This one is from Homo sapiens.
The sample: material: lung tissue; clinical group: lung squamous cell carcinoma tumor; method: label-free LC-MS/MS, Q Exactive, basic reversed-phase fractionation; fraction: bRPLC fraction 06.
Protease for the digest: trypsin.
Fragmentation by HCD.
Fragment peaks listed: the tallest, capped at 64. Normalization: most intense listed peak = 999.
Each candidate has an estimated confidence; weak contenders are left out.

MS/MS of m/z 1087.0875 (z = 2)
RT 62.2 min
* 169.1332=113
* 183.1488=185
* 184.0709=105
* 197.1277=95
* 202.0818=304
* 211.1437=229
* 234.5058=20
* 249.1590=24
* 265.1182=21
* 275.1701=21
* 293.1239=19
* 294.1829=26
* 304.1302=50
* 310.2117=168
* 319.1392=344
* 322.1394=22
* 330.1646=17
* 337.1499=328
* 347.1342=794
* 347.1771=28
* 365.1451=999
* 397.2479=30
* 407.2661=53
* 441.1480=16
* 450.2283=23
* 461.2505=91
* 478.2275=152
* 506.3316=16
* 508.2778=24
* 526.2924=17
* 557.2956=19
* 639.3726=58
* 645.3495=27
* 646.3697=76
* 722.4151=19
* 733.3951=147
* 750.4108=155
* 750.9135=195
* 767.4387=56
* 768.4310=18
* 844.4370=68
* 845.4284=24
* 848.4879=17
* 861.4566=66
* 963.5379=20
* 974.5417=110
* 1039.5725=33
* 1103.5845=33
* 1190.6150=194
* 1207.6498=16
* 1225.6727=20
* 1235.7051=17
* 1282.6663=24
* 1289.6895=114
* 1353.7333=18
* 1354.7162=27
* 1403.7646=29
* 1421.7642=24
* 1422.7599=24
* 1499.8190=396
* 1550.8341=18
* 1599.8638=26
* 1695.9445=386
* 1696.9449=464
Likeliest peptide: (carb)-GTYIPVPIVSELQSGKWGAK, probability 99%
Modifications: carbamylation on the N-terminus
Chemical formula: C100H157N25O29
Theoretical neutral mass: 2172.1579 Da
Precursor error: +1.2 ppm
Matched intensity: 86%
Bond coverage: 13 of 19
Source protein: Coagulation factor XIII A chain (F13A1, P00488)
Residues: 115-134
Species: Homo sapiens
Neutral mass: 2172.160 Da
Residues whose order the peaks leave open: G1-T2, P5-V6, P7-I8, G15-K16, G18-K20
Assigned peaks: {"169.1332": "int. PV-28", "183.1488": "int. IP-28", "184.0709": "b2-18", "197.1277": "int. PV", "202.0818": "b2", "211.1437": "int. IP", "265.1182": "int. TY", "275.1701": "y3", "294.1829": "int. PVP", "310.2117": "int. IPV", "330.1646": "int. SEL", "337.1499": "a3", "347.1342": "b3-18", "365.1451": "b3", "407.2661": "int. IPVP", "461.2505": "y4", "478.2275": "b4", "506.3316": "int. PVPIV", "639.3726": "int. PIVSEL", "645.3495": "y12(2+)", "646.3697": "y6", "733.3951": "y7", "750.4108": "y14(2+)", "750.9135": "y14(2+) 13C", "844.4370": "y8-17", "861.4566": "y8", "974.5417": "y9", "1103.5845": "y10", "1190.6150": "y11", "1289.6895": "y12", "1422.7599": "b13-18", "1499.8190": "y14", "1695.9445": "y16", "1696.9449": "y16 13C"}